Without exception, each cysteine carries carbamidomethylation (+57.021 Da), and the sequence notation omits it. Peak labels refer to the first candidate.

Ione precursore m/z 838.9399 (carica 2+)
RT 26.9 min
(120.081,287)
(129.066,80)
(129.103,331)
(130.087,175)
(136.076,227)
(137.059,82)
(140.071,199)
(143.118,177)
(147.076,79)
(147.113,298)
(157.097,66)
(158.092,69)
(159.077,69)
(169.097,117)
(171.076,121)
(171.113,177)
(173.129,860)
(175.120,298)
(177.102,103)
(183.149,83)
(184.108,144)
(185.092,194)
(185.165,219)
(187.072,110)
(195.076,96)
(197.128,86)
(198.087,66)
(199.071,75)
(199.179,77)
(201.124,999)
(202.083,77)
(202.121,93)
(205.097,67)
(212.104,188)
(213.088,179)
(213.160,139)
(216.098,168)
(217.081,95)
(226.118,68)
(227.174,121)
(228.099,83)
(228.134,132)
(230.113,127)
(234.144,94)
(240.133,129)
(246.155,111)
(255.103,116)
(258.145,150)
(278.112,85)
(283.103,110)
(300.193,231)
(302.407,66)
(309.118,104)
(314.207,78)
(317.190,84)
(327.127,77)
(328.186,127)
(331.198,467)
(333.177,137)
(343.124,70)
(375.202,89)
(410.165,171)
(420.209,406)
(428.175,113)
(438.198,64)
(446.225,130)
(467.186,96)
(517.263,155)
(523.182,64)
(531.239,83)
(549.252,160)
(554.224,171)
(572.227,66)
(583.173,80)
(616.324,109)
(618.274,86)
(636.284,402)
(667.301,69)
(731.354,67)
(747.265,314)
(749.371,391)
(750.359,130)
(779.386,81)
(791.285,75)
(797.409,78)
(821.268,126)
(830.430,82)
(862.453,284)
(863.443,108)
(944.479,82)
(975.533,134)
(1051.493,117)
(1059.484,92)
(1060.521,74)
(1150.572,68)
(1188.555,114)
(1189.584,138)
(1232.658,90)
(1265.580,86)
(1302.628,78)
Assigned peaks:
147.11: y1 +K
333.18: y3 +GE
420.21: y4 +S
549.25: y5 +E
636.28: y6 +S
749.37: y7 +L
862.45: y8 +I
975.53: y9 +L
230.11: b2 +QT
129.10: y1-H2O
130.09: y1-NH3
258.15: y2-H2O
531.24: y5-H2O
618.27: y6-H2O
731.35: y7-H2O
212.10: b2-H2O
213.09: b2-NH3
327.13: b3-NH3
428.18: b4-NH3
572.23: b6-NH3
797.41: b8-H2O
202.12: a2
830.43: precursor-NH3^2+
314.21: internal-SLL
What it could be:
#1 QTNTGSLLILSESGEK (0.99)
Mods: none | Formula: C70H121N19O28 | Calculated mass: 1675.8628 Da | Error: +1.4 ppm | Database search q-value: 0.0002 | Protein: Putative alanyl-tRNA editing protein alaX (YNL040W, P53960) | Measured neutral mass: 1675.865 Da | Order taken from the database: Q1-T2, N3-L7, G14-E15

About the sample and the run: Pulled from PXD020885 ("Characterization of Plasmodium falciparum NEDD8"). Species of origin: Saccharomyces cerevisiae. Recorded for this sample: strain: BY4741; material: anti-HA immunoprecipitate of cell lysate; genotype: rub1 deletion expressing HA-tagged P. falciparum NEDD8; treatment: anti-HA immunoprecipitation; medium: YPD; extract: in-gel tryptic digest. Proteins were cut into peptides with trypsin. Tandem mass spectra were obtained on Q Exactive HF by means of HCD fragmentation.